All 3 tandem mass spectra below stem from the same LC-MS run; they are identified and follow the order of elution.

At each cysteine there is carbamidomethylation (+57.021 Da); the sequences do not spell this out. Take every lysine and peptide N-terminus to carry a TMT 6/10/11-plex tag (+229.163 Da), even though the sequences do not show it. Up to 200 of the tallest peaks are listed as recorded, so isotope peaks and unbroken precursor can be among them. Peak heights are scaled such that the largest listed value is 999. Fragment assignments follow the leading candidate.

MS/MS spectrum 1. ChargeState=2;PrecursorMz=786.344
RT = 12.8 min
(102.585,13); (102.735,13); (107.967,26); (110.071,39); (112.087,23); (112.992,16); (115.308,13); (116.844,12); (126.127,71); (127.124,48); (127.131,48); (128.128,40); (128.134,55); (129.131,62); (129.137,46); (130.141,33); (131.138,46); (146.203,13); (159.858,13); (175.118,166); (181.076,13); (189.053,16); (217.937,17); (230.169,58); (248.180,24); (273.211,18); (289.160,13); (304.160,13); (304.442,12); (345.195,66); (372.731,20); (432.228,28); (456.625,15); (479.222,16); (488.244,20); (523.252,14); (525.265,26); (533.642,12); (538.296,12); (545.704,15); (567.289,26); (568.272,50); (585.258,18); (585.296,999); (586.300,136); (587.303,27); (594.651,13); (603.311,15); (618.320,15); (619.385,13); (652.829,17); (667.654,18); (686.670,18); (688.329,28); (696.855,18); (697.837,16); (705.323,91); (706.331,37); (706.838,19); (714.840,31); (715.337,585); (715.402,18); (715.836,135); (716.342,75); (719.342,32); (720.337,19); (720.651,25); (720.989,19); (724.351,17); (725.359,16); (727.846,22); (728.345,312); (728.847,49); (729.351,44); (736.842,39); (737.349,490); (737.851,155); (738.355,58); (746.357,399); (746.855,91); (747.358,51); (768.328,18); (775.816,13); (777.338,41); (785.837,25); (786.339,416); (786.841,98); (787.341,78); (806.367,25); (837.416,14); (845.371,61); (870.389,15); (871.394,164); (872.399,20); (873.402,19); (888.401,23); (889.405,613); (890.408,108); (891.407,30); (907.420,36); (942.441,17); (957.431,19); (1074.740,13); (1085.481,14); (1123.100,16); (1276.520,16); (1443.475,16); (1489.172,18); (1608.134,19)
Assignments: 175.118 (y1), 304.160 (y2), 488.244 (y4), 585.296 (y5), 345.195 (b1), 432.228 (b2), 705.323 (b5), 806.367 (b6), 567.289 (y5-H2O), 568.272 (y5-NH3), 889.405 (b7-H3PO4), 737.349 (parent-H3PO4++), 777.338 (parent-H2O++), 786.339 (parent++), 112.087 (imm R-NH3), 230.169 (tag ion), 126.127 (tag reporter), 127.124 (tag reporter), 127.131 (tag reporter), 128.128 (tag reporter), 128.134 (tag reporter), 129.131 (tag reporter), 129.137 (tag reporter), 130.141 (tag reporter), 131.138 (tag reporter), 586.300 (y5 iso1), 587.303 (y5 iso2), 706.331 (b5 iso1), 737.851 (parent-H3PO4++ iso1), 738.355 (parent-H3PO4++ iso2), 786.841 (parent++ iso1), 787.341 (parent++ iso2), 890.408 (b7-H3PO4 iso1), 891.407 (b7-H3PO4 iso2)
Putative peptide: DSSGETT[+79.9663]PPSER (near certain, 98%)
Observed mass: 1570.673 Da | Order not shown by the fragments: S3-E5, P9-S10

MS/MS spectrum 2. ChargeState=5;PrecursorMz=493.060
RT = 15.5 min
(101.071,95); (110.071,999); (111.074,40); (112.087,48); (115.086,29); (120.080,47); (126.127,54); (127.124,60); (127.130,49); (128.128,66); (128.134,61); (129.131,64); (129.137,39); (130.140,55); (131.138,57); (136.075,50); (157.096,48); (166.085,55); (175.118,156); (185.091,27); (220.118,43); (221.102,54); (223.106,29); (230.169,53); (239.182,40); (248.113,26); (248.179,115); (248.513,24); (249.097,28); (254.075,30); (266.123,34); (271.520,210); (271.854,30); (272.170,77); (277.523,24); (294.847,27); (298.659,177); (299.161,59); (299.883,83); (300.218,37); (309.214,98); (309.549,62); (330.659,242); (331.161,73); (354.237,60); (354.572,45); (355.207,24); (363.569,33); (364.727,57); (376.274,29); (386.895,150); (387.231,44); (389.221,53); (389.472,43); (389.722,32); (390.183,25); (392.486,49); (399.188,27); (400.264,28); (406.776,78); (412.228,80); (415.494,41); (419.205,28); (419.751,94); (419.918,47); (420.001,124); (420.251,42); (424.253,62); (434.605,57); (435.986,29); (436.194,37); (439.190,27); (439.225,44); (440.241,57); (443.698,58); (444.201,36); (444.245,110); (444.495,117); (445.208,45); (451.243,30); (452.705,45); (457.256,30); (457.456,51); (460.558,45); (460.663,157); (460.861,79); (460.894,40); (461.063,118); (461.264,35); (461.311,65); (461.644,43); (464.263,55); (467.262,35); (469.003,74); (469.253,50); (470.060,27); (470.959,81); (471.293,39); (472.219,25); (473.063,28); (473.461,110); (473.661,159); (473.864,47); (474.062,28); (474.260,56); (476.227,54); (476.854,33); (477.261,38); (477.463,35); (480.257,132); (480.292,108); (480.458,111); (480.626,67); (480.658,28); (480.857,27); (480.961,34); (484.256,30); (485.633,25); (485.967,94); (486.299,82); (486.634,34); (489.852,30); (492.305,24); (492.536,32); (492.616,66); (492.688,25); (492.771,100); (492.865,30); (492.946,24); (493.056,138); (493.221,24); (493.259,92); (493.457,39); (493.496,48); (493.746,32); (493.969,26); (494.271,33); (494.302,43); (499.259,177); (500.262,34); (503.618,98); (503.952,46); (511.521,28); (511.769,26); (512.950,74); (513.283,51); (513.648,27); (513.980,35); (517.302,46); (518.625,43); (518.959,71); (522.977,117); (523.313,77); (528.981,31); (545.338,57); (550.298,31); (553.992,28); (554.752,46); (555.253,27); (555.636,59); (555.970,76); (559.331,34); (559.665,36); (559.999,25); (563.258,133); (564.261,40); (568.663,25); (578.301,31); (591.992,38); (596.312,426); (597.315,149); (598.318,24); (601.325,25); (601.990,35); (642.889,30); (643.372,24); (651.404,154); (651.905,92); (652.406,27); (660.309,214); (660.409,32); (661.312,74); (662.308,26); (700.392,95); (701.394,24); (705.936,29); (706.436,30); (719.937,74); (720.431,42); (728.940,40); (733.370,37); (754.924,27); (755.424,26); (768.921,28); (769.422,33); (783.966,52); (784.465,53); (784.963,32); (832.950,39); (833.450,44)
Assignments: 175.118 (y1), 419.205 (y3), 476.227 (y4), 563.258 (y5), 660.309 (y6), 330.659 (y6++), 399.188 (y7++), 643.372 (b6++), 700.392 (b7++), 467.262 (b7+++), 768.921 (b8++), 512.950 (b8+++), 832.950 (b9++), 555.636 (b9+++), 601.325 (b10+++), 355.207 (y3-CH4SO), 412.228 (y4-CH4SO), 499.259 (y5-CH4SO), 596.312 (y6-CH4SO), 298.659 (y6-CH4SO++), 733.370 (y7-CH4SO), 390.183 (y7-H2O++), 406.776 (b3-H3PO4++), 651.404 (b7-H3PO4++), 719.937 (b8-H3PO4++), 783.966 (b9-H3PO4++), 473.461 (parent-H3PO4^5), 480.257 (parent-CH4SO^5), 493.056 (parent^5), 101.071 (imm Q), 110.071 (imm H), 112.087 (imm R-NH3), 136.075 (imm Y), 230.169 (tag ion), 126.127 (tag reporter), 127.124 (tag reporter), 127.130 (tag reporter), 128.128 (tag reporter), 128.134 (tag reporter), 129.131 (tag reporter), 129.137 (tag reporter), 130.140 (tag reporter), 131.138 (tag reporter), 111.074 (imm H iso1), 299.161 (y6-CH4SO++ iso1), 331.161 (y6++ iso1), 473.661 (parent-H3PO4^5 iso1), 473.864 (parent-H3PO4^5 iso2), 474.062 (parent-H3PO4^5 iso3), 480.458 (parent-CH4SO^5 iso1), 480.658 (parent-CH4SO^5 iso2), 480.857 (parent-CH4SO^5 iso3), 493.259 (parent^5 iso1), 493.457 (parent^5 iso2), 500.262 (y5-CH4SO iso1), 513.283 (b8+++ iso1), 555.970 (b9+++ iso1), 564.261 (y5 iso1), 597.315 (y6-CH4SO iso1), 598.318 (y6-CH4SO iso2), 651.905 (b7-H3PO4++ iso1), 652.406 (b7-H3PO4++ iso2), 661.312 (y6 iso1), 769.422 (b8++ iso1), 784.465 (b9-H3PO4++ iso1), 784.963 (b9-H3PO4++ iso2), 833.450 (b9++ iso1)
Putative peptide: RKS[+79.9663]LYVNHQHPSGPM[+15.9949]R (near certain, 99%)
Observed mass: 2460.264 Da | Order not shown by the fragments: R1-V6, P14-M15

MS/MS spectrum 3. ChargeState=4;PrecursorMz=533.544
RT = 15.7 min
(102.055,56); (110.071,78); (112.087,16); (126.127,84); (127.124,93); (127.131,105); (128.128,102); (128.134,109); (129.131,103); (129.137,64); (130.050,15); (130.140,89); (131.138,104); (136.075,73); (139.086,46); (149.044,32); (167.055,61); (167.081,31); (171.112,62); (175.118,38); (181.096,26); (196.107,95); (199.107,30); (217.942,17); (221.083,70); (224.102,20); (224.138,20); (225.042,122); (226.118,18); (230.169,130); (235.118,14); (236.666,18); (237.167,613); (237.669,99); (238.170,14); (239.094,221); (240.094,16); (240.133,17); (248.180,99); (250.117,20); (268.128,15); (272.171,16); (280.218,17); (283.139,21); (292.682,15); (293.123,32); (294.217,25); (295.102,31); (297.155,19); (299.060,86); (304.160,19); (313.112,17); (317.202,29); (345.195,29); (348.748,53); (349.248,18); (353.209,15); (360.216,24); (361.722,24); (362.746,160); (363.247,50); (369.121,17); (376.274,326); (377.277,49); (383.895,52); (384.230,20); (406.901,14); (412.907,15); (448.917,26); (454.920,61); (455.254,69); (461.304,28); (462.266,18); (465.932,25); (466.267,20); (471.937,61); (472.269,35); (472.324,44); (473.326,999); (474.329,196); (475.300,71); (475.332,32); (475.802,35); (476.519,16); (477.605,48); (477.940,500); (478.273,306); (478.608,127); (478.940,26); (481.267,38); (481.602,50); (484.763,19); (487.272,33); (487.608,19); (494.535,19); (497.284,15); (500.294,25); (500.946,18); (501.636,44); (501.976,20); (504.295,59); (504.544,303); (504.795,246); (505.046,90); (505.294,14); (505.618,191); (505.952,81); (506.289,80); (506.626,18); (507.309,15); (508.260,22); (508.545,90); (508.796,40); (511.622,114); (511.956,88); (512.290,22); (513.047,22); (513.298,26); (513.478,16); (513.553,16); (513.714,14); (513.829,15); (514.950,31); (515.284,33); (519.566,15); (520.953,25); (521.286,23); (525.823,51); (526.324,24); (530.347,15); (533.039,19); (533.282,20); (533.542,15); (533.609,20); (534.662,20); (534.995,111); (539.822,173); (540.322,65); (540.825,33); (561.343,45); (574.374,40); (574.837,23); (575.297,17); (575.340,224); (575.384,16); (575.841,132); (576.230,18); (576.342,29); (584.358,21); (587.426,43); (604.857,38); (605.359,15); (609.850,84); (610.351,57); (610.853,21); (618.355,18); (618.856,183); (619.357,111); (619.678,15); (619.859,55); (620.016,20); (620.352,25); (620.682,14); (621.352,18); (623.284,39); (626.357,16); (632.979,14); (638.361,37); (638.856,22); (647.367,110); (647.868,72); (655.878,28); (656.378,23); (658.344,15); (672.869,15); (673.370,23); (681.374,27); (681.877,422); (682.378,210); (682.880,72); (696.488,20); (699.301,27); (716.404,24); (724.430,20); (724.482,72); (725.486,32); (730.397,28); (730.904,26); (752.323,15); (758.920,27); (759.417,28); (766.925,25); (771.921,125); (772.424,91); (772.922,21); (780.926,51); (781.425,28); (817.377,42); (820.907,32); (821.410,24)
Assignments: 376.274 (y1), 473.326 (y2), 237.167 (y2++), 574.374 (y3), 587.426 (b1), 294.217 (b1++), 724.482 (b2), 362.746 (b2++), 475.300 (b4++), 317.202 (b4+++), 539.822 (b5++), 360.216 (b5+++), 575.340 (b6++), 383.895 (b6+++), 618.856 (b7++), 412.907 (b7+++), 647.367 (b8++), 609.850 (b7-H2O++), 638.361 (b8-H2O++), 681.877 (b9-H3PO4++), 730.397 (b10-H3PO4++), 780.926 (b11-H3PO4++), 820.907 (b11-H2O++), 696.488 (a2), 533.542 (parent++++), 171.112 (internal PT-CO), 181.096 (internal PT-H2O), 199.107 (internal PT), 226.118 (internal PQ), 235.118 (internal HP), 102.055 (imm E), 110.071 (imm H), 230.169 (tag ion), 126.127 (tag reporter), 127.124 (tag reporter), 127.131 (tag reporter), 128.128 (tag reporter), 128.134 (tag reporter), 129.131 (tag reporter), 129.137 (tag reporter), 130.140 (tag reporter), 131.138 (tag reporter), 237.669 (y2++ iso1), 238.170 (y2++ iso2), 363.247 (b2++ iso1), 377.277 (y1 iso1), 384.230 (b6+++ iso1), 474.329 (y2 iso1), 475.332 (y2 iso2), 475.802 (b4++ iso1), 540.322 (b5++ iso1), 540.825 (b5++ iso2), 575.841 (b6++ iso1), 576.342 (b6++ iso2), 610.351 (b7-H2O++ iso1), 610.853 (b7-H2O++ iso2), 619.357 (b7++ iso1), 619.859 (b7++ iso2), 647.868 (b8++ iso1), 682.378 (b9-H3PO4++ iso1), 682.880 (b9-H3PO4++ iso2), 725.486 (b2 iso1), 730.904 (b10-H3PO4++ iso1), 781.425 (b11-H3PO4++ iso1), 821.410 (b11-H2O++ iso1)
Putative peptide: KHPQEASGS[+79.9663]PTPK (very likely, 90%) or KHPQEAS[+79.9663]GSPTPK (long shot, 5%)
Observed mass: 2130.147 Da | Order not shown by the fragments: P3-Q4, S9-P10

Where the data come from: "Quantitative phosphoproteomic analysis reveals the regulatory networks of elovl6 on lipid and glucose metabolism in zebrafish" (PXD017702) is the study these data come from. Sample source (organism): Danio rerio. Liver lysis in 8 M urea, trypsin digestion, TMT labelling and pooling, high-pH reverse-phase fractionation into 6 fractions, IMAC phosphopeptide enrichment; nanoLC (EASY-nLC 1000) Q Exactive Plus DDA, HCD. Conditions of this sample: material: liver; extract: IMAC phosphopeptide enrichment; tmt mix: wild type and elovl6 knockout livers. The digest was prepared with trypsin. Instrument: Q Exactive Plus (fragmentation by HCD).